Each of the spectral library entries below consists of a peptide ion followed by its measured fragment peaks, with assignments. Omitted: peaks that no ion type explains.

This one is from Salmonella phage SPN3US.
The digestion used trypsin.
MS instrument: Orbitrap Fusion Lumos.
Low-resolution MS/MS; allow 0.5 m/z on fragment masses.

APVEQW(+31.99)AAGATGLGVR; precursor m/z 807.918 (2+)
141.1 ... 0.438 a2
169.1 ... 0.856 b2
175.2 ... 0.562 y1
397.3 ... 0.480 b4
501.3 ... 0.428 y5
602.4 ... 0.610 y6
673.5 ... 0.298 y7
730.4 ... 1.000 y8
772.7 ... 0.247 y15^2
798.9 ... 0.288 precursor-H2O^2
801.5 ... 0.805 y9
872.6 ... 0.588 y10
942.4 ... 0.453 b9
1090.6 ... 0.610 y11
1218.5 ... 0.585 y12
1347.7 ... 0.385 y13
ID confidence: fairly high